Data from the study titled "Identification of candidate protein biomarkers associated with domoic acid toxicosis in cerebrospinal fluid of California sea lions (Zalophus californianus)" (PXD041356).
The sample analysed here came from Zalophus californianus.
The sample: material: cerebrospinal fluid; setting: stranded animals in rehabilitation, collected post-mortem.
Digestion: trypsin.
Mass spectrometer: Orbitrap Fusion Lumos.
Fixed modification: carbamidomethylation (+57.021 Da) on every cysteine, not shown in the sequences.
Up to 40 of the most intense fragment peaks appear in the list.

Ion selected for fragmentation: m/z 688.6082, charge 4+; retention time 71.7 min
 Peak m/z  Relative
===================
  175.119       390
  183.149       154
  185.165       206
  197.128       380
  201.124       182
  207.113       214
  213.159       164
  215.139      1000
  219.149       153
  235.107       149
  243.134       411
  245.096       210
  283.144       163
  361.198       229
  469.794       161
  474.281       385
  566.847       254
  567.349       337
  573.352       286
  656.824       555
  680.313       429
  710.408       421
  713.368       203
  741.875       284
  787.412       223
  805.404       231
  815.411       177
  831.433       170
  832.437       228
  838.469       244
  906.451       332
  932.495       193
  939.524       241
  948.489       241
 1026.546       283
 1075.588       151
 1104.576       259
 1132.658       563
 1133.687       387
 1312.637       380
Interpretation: ELFSPLHALNFGIGNDSTQHVLWR [firm]
Mods: none
Formula: C126H187N35O35
Theoretical neutral mass: 2750.3929 Da
Precursor mass error: +3.9 ppm
Intensity explained: 56%
Bonds covered: 13 of 23
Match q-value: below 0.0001
From protein: Platelet-activating factor acetylhydrolase IB subunit alpha1 (PAFAH1B3, A0A6J2FD59)
Protein positions: 60-83
Observed mass: 2750.404 Da
Peak annotations: 175.119 = y1; 185.165 = int VL-CO; 207.113 = int FS-CO; 213.159 = int VL; 215.139 = a2; 235.107 = int FS; 243.134 = b2; 361.198 = y2; 474.281 = y3; 573.352 = y4; 656.824 = y11 2+; 710.408 = y5; 713.368 = y12 2+; 741.875 = y13 2+; 815.411 = y14 2+; 838.469 = y6; 939.524 = y7; 1026.546 = y8; 1104.576 = b10-H2O; 1312.637 = y11